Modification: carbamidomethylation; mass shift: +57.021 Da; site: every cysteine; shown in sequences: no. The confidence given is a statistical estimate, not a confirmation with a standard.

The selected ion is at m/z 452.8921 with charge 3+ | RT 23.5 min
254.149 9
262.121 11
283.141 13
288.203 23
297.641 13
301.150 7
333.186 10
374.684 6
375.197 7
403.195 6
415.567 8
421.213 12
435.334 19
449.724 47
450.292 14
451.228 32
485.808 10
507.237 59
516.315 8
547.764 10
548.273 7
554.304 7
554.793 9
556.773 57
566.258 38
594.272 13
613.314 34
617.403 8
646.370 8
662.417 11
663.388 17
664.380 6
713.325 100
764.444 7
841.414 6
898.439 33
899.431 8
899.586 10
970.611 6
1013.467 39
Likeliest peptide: MLVDGKFDFER
Confidence: almost certain, 99%
Runners-up: nothing close
PTMs: none; Formula: C61H93N15O18S; Calculated mass: 1355.6544 Da; Bond coverage: 8 of 10; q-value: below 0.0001; Species: Myxococcus xanthus; Measured neutral mass: 1355.654 Da; Order not fixed by the main ion series: F9-R11
Interpreted peaks:
451.23 → y3 +FER
566.26 → y4 +D
713.33 → y5 +F
841.41 → y6 +K
421.21 → y6++
898.44 → y7 +G
449.72 → y7++
1013.47 → y8 +D
507.24 → y8++
556.77 → y9++ +V
613.31 → y10++ +L
547.76 → y9-H2O++
301.15 → DGK internal

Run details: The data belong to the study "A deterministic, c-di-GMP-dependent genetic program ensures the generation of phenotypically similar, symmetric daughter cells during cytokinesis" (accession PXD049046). The material is from Myxococcus xanthus. The study asks how the diguanylate cyclase DmxA is recruited to the cell division site in Myxococcus xanthus and how its cytokinesis-timed c-di-GMP burst yields phenotypically similar daughter cells. Proximity labelling with miniTurbo-tagged baits (DmxA, FtsK) versus an sfGFP-miniTurbo control was used in cephalexin-treated cells to find divisome partners. The sample: material: cells; treatment: biotin 100 µM and cephalexin 35 µg/ml; time: 4 h; medium: 1% CTT liquid medium; extract: streptavidin enrichment of biotinylated proteins, on-bead tryptic digest. The protease here was trypsin. The peptide ions were fragmented by HCD; the mass spectrometer was Orbitrap Exploris 480.